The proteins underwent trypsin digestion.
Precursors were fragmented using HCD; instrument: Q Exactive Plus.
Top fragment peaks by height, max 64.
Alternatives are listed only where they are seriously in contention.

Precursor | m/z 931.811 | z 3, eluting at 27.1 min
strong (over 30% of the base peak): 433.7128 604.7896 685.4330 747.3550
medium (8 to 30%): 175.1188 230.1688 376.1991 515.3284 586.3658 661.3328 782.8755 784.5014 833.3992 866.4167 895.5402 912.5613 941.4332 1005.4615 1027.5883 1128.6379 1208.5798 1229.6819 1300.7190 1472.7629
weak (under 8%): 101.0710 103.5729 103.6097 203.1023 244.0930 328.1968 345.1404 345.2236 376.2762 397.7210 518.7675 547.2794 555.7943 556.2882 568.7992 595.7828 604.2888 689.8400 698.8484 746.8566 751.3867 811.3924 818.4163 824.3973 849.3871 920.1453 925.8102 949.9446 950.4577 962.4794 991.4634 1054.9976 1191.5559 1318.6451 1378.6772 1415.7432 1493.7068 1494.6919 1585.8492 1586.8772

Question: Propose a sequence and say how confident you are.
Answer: [TMT6plex]-SRYDDIGGDIGDATTDQVVAGLGLR - 99%

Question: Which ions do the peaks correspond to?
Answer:
101.0710,Q immonium
175.1188,y1
203.1023,TT internal
230.1688,intact tag
244.0930,DQ internal
328.1968,y3-17
345.1404,TDQ internal
345.2236,y3
376.1991,b4^2
433.7128,b5^2
515.3284,y5
518.7675,b7^2
547.2794,b8^2
586.3658,y6
595.7828,b9-18^2
604.7896,b9^2
661.3328,b10^2
685.4330,y7
689.8400,b11^2
747.3550,b12^2
751.3867,b4
782.8755,b13^2
784.5014,y8
824.3973,b14-18^2
833.3992,b14^2
849.3871,b5-17
866.4167,b5
895.5402,y9-17
912.5613,y9
925.8102,precursor-18^3
941.4332,b16^2
962.4794,b6-17
1005.4615,b17^2
1027.5883,y10
1054.9976,b18^2
1128.6379,y11
1191.5559,b9-17
1208.5798,b9
1229.6819,y12
1300.7190,y13
1378.6772,b11
1415.7432,y14
1472.7629,y15
1493.7068,b12
1585.8492,y16

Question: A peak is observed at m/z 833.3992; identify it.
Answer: It is b14^2 at m/z 833.3992: the first 14 residues (SRYDDIGGDIGDAT), charge 2+.

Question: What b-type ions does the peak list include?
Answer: b4, b5, b7, b8, b9, b10, b11, b12, b13, b14, b16, b17 and b18.